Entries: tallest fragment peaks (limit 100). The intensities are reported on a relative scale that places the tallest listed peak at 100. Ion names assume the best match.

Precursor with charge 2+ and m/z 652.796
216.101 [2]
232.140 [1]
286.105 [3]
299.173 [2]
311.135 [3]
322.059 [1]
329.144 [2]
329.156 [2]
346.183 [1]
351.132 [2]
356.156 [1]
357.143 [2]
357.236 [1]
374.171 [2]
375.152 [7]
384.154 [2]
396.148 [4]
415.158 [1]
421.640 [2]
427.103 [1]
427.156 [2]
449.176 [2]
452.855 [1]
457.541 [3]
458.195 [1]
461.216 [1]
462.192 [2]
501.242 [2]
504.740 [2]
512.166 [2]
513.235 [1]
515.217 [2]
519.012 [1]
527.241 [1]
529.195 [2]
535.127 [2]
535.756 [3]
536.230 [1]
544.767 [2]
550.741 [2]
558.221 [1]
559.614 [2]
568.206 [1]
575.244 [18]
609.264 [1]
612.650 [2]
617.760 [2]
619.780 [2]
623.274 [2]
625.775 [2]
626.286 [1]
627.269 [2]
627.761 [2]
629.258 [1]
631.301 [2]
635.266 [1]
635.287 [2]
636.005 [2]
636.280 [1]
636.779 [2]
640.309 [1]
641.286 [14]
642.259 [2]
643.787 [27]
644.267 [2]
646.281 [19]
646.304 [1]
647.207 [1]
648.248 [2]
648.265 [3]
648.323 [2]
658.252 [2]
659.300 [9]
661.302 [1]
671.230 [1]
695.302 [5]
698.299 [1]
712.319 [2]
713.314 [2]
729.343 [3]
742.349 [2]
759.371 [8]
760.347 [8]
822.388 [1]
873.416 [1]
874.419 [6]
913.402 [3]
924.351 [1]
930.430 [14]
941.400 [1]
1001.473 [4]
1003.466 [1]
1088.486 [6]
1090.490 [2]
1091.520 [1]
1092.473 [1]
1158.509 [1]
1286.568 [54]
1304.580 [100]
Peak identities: 232.14 [y2 +GR]; 346.18 [y3 +N]; 461.22 [y4 +D]; 575.24 [y5 +N]; 646.28 [y6 +A]; 759.37 [y7 +L]; 873.42 [y8 +N]; 930.43 [y9 +G]; 1001.47 [y10 +A]; 501.24 [y10++]; 1088.49 [y11 +S]; 544.77 [y11++]; 375.15 [b4]; 659.30 [b7 +GNL]; 329.16 [y3-NH3]; 558.22 [y5-NH3]; 629.26 [y6-NH3]; 742.35 [y7-NH3]; 913.40 [y9-NH3]; 535.76 [y11-H2O++]; 1158.51 [y12-NH3]; 286.11 [b3-H2O]; 357.14 [b4-H2O]; 529.20 [b6-NH3]; 641.29 [b7-H2O]; 712.32 [b8-H2O]; 713.31 [b8-NH3]; 941.40 [b10-H2O]; 631.30 [a7]; 643.79 [parent-H2O++]; 1304.58 [parent]; 299.17 [int. NLA]; 415.16 [int. ANDN]
Likeliest peptide: Q(deam)SSAGNLANDNGR
Match probability: 95%
Calculated mass: 1303.5753 Da; Protein: TonB dependent receptor (CCNA_03615, A0A0H3CDK2); Residues: 275-287; Protein's organism: Caulobacter vibrioides; Measured neutral mass: 1303.577 Da; Order not fixed by the main ion series: Q1-S2, G12-R13

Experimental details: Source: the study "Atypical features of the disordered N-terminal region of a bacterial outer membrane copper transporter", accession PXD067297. Source species: Caulobacter vibrioides NA1000. Recorded for this sample: strain: NA1000; medium: PYE. Proteins were digested with trypsin. The peptides were measured on timsTOF Pro.